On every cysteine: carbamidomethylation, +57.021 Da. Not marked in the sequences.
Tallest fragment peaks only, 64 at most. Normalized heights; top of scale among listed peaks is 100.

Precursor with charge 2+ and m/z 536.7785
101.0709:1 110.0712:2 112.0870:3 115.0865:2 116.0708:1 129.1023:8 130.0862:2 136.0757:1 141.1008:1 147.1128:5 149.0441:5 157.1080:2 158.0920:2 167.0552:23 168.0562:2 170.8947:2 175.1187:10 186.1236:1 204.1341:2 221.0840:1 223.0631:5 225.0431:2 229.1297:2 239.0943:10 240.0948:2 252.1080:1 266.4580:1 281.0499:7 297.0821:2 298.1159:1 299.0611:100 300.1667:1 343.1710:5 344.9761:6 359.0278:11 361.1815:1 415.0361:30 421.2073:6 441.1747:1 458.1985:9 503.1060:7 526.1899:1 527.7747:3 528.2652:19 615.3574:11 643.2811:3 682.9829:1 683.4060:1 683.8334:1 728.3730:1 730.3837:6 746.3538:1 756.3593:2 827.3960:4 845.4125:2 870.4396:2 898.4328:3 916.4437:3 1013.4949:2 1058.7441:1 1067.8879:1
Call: RADDAGGIAAR - firm
Modified residues: none
Monoisotopic mass: 1071.5421 Da
Error: +0.3 ppm
Intensity explained: 26%
From protein: Peptidase M16 C-terminal domain-containing protein (Mp_7g09700, A0AAF6BXV2)
Position in protein: 398-408
Protein's organism: Marchantia polymorpha
Precursor neutral mass: 1071.542 Da
Explained peaks: 175.1187 = y1 +R, 615.3574 = y7, 730.3837 = y8 +D, 845.4125 = y9 +D, 916.4437 = y10 +A, 343.1710 = b3 +RAD, 458.1985 = b4 +D, 643.2811 = b7 +AGG, 756.3593 = b8 +I, 827.3960 = b9 +A, 898.4328 = b10 +A, 157.1080 = y1-H2O, 158.0920 = y1-NH3, 229.1297 = y2-NH3, 300.1667 = y3-NH3, 441.1747 = b4-NH3, 870.4396 = a10, 527.7747 = prec-H2O^2, 528.2652 = prec-NH3^2, 112.0870 = R-NH3 immonium

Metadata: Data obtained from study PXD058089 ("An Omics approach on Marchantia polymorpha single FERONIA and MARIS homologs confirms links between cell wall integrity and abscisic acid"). Origin (species): Marchantia polymorpha. Experimental condition: run type: fraction series; material: thallus with rhizoids; pooled conditions: Tak-1, Tak-2, Mpfer-1, Mpmri-1; extract: strong cation exchange fractionation; fraction: SCX fraction 8. The digesting enzyme was trypsin. The spectra come from Q Exactive Plus, and fragmentation was by HCD.